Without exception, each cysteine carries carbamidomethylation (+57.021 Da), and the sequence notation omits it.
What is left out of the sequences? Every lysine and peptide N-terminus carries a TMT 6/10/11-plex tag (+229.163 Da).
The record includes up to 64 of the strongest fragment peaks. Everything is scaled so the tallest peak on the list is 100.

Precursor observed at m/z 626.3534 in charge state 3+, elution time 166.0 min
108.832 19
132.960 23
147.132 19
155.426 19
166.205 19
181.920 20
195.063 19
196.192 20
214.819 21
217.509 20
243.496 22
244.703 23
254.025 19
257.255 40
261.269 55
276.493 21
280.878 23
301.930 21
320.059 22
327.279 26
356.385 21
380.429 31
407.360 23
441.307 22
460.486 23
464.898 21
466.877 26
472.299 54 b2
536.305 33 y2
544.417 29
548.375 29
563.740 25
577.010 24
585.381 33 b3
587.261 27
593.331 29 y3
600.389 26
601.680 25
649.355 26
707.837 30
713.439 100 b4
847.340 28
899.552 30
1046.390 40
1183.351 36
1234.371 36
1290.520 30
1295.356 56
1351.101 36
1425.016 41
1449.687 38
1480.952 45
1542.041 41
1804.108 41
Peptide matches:
1. ELLQISEEIGCK 90%
Mods: only the fixed ones
Chemical formula: C76[13C]8H143N17[15N]2O26S
Calculated mass: 1876.0381 Da
Error: +0.1 ppm
Explained intensity: 15%
Cleavages seen: 5 of 11
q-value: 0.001
From protein: Nucleoside phosphorylase domain-containing protein (MGAL_10B038876, A0A8B6CR65)
Residues: 128-139
Precursor neutral mass: 1876.038 Da
Residues the ladder does not order: E1-L2, I5-I9, C11-K12

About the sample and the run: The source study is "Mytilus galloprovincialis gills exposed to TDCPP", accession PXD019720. The sample derives from Mytilus galloprovincialis. Sample details: run type: fraction series; material: gills; mixed conditions: control, solvent control (acetone) and TDCPP 10 µg/L at 7 and 28 days; extract: high pH reversed-phase peptide fraction; fraction: fraction 4. The protease here was trypsin. These spectra were measured on LTQ Orbitrap Elite.